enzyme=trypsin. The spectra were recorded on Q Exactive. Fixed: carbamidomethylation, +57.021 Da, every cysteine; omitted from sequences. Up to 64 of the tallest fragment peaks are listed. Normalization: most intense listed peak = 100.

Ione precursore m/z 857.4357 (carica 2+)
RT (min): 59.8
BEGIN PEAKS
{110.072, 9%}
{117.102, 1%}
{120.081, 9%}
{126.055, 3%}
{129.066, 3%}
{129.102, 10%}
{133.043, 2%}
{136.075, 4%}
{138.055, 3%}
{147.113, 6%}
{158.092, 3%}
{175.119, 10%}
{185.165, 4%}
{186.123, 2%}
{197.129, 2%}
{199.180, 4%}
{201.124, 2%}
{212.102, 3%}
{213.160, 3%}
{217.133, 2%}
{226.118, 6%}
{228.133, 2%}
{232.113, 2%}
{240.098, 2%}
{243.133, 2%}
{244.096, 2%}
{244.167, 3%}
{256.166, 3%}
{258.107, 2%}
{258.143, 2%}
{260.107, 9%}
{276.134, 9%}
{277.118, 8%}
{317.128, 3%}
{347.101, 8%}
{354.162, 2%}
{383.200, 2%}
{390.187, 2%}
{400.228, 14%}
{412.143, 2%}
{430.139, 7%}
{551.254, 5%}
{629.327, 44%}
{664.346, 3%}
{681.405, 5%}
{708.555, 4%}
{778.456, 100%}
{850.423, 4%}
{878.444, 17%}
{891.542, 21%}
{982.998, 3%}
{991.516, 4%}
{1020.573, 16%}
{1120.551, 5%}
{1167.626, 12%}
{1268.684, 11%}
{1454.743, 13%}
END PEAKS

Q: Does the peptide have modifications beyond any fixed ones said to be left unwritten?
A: Nope.

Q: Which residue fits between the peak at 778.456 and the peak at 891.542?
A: The separation is 113.086, consistent with leucine or isoleucine (L/I) at residue mass 113.084.

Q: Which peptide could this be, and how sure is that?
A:
* VCGETFELPPALPGAR - confident, 99%

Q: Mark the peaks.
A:
ion	m/z
immonium F	120.081
internal-GA	129.066
immonium C(cam)	133.043
y1-NH3+	158.092
y1+	175.119
internal-PGA	226.118
a2+	232.113
internal-EL	243.133
b2+	260.107
internal-FE	277.118
b3+	317.128
internal-CGE	347.101
y4-NH3+	383.200
y4+	400.228
y7+	681.405
y8+	778.456
y9+	891.542
y10+	1020.573

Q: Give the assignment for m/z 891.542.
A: Peak at m/z 891.542, assigned y9+: the last 9 residues (LPPALPGAR), charge 1+.

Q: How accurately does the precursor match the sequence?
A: The calculated m/z comes out at 857.4351, for an error of +0.7 ppm.

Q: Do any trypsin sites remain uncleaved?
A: No site was missed.